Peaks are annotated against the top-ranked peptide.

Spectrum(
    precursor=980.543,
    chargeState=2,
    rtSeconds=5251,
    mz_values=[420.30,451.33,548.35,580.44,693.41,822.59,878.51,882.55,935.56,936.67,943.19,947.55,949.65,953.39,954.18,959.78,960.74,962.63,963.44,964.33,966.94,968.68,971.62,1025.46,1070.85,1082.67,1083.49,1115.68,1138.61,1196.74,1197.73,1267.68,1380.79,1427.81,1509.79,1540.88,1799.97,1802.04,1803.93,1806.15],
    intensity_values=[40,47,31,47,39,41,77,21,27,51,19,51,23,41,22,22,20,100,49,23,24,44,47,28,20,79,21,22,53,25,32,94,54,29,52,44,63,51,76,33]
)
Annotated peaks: b1 (420.30), y1 (451.33), y2 (580.44), y3 (693.41), y4 (822.59), b5 (878.51), y5 (935.56), precursor-18(2+) (971.62), b6 (1025.46), y6 (1082.67), y6 iso1 (1083.49), b7 (1138.61), y7 (1197.73), b8 (1267.68), b9 (1380.79), y9 (1427.81), b10 (1509.79), y10 (1540.88)
Best match: [TMTpro]-DITEDFLEIEK[TMTpro]
Est. probability: 0.99
Mods: a TMTpro tag on the N-terminus and a TMTpro tag on K11
Molecular formula: C76[13C]14H144N14[15N]4O29
Calculated mass: 1959.0698 Da
Explained intensity: 51%
Cleavages seen: 9 of 10
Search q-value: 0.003
Measured neutral mass: 1959.071 Da
Order taken from the database: T3-E4

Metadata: The sample under study is from Drosophila melanogaster. Experimental condition: material: larval brain; extract: streptavidin pull-down of biotinylated proteins. The digest was prepared with trypsin. Peptides were fragmented with CID and the spectra were recorded on Orbitrap Fusion Lumos. MS2 resolution: low (0.5 m/z tolerance).